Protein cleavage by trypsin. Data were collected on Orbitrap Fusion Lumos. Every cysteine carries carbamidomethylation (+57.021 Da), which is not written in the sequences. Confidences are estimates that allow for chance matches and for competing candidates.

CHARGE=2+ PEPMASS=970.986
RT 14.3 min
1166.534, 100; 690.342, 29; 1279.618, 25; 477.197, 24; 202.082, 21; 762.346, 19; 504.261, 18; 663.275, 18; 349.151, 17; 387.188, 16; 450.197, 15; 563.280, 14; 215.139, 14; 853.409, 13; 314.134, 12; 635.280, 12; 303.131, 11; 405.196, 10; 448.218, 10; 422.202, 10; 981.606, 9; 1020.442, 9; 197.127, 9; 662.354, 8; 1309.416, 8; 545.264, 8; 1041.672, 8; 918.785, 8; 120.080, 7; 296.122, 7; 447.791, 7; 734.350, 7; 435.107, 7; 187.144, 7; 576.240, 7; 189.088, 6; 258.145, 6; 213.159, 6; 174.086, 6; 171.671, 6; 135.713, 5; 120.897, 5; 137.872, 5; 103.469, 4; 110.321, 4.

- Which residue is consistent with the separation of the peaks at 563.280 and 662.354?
  That is a gap of 99.074, so it matches valine (V) (residue mass 99.068).

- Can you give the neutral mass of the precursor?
  Result 1939.957 Da; calc: (m/z − 1.00728) × 2.

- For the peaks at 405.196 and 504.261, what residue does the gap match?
  The step is 99.065; valine (V) has residue mass 99.068 and matches it.

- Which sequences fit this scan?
  ITSNFVIPSEYWVEEK, 0.99

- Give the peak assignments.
  120.080 -> F immonium, 174.086 -> internal-SN-CO, 187.144 -> a2, 189.088 -> internal-TS, 197.127 -> b2-H2O, 202.082 -> internal-SN, 213.159 -> internal-VI, 215.139 -> b2, 258.145 -> y2-H2O, 296.122 -> internal-PSE-H2O, 303.131 -> internal-TSN, 314.134 -> internal-PSE, 349.151 -> internal-SNF, 387.188 -> y3-H2O, 405.196 -> y3, 448.218 -> internal-SNFV, 450.197 -> internal-TSNF, 477.197 -> internal-PSEY, 504.261 -> y4, 545.264 -> b5-H2O, 563.280 -> b5, 662.354 -> b6, 663.275 -> internal-PSEYW, 690.342 -> y5, 762.346 -> internal-PSEYWV, 853.409 -> y6, 1166.534 -> y9, 1279.618 -> y10

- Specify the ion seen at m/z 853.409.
  That's y6 at m/z 853.409, in other words the last 6 residues (YWVEEK), charge 1+.

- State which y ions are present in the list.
  y3, y4, y5, y6, y9 and y10.

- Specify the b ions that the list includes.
  b2, b5 and b6.